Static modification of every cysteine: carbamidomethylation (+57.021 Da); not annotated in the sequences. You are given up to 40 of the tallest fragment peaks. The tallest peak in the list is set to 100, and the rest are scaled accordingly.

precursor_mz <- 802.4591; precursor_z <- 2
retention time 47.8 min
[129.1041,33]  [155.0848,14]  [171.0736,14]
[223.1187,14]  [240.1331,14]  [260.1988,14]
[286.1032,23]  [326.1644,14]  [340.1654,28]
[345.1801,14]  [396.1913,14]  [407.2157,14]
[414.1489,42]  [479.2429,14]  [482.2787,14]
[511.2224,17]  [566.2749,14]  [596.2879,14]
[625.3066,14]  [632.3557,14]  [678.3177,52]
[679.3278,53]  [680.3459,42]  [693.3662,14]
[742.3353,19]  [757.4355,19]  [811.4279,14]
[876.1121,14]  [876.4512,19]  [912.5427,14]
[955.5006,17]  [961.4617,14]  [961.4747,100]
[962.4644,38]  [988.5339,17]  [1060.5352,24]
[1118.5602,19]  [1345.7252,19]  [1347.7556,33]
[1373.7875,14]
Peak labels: y(2) +LK 260.1988, y(7) 912.5427, b(3) +KES 345.1801, b(2)-H2O 240.1331
Match: KESYAIYVYKVLK - probable
Modified residues: none
Formula: C78H122N16O20
Calculated monoisotopic mass: 1602.9021 Da
Mass error: +0.9 ppm
Explained intensity: 6%
Bond coverage: 3 of 12
Precursor neutral mass: 1602.904 Da
Residues the ladder does not order: K1-S3, Y4-I6, Y7-V11, L12-K13

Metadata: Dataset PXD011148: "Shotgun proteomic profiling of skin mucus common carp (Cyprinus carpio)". Taxon: Cyprinus carpio. Sample conditions: material: skin mucus; treatment: non-exposed control; group: non-exposed control. Digestion protease: trypsin. Analysis was carried out on TripleTOF 5600.